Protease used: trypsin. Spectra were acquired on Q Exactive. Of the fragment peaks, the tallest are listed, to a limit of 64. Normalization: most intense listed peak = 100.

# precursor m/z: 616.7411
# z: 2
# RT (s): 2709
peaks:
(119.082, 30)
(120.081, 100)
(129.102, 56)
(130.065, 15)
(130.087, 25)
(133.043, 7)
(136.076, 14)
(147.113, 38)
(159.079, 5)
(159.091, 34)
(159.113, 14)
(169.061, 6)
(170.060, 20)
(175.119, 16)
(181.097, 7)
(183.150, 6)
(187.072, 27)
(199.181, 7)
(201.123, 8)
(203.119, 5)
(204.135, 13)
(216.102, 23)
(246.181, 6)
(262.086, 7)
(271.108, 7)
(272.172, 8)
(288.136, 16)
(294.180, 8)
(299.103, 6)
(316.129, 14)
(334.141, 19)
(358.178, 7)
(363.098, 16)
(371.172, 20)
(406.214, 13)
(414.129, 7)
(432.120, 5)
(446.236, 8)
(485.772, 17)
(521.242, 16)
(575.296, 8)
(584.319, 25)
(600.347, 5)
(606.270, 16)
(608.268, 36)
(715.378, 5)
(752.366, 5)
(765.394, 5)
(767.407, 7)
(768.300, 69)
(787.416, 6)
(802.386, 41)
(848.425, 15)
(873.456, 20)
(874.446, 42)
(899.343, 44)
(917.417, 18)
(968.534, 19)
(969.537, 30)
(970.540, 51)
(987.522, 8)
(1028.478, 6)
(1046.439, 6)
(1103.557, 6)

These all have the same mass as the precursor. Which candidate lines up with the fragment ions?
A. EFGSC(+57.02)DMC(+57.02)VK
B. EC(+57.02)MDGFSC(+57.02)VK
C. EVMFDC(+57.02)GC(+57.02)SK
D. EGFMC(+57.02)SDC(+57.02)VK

D

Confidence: secure, 99%
Peak assignments:
immonium F: 120.08
y1-H2O: 129.10
y1-NH3: 130.09
immonium C(cam): 133.04
y1: 147.11
a2: 159.08
b2-H2O: 169.06
b2: 187.07
y2: 246.18
b3-H2O: 316.13
b3: 334.14
internal C(+57.02)SD: 363.10
y3: 406.21
y4: 521.24
y5: 608.27
y6: 768.30
y7: 899.34